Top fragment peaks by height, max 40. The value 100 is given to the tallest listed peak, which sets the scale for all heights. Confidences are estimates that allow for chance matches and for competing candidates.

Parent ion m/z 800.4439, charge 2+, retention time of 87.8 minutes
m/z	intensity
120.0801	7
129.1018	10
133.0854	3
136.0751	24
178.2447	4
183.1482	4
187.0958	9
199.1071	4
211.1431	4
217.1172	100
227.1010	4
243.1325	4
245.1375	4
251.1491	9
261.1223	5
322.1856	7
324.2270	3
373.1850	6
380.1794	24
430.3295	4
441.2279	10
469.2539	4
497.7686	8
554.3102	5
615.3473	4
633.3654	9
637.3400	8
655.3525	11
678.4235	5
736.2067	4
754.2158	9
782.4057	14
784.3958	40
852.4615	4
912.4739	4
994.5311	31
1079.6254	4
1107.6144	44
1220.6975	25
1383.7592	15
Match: LHAFSVEPLLIYPT
Conf.: 99%
Modifications: none | Elemental formula: C78H118N16O20 | Precursor mass error: +1.5 ppm | Explained intensity: 81% | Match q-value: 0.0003 | Species: Homo sapiens | Neutral mass: 1598.873 Da | Stretches of unproven order: L1-H2, S5-V6, P13-T14
Assigned peaks:
y2	217.1172
y3	380.1794
b2	251.1491
b3	322.1856
b4	469.2539
b6	655.3525
b7	784.3958
b8^2	441.2279
b9	994.5311
b9^2	497.7686
b10	1107.6144
b10^2	554.3102
b11	1220.6975
b12	1383.7592
y2-H2O	199.1071
b6-H2O	637.3400
a10	1079.6254
internal PL-CO	183.1482
internal PL	211.1431
internal EP	227.1010
internal YP	261.1223
internal PLL	324.2270
immonium F	120.0801
immonium Y	136.0751

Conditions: Sample source (organism): Homo sapiens. Recorded for this sample: material: tumor tissue; clinical group: clear cell renal cell carcinoma; extract: HLA class II peptides (Tü39 and L243 immunoprecipitation). Protease: none. Acquisition: HCD on LTQ Orbitrap.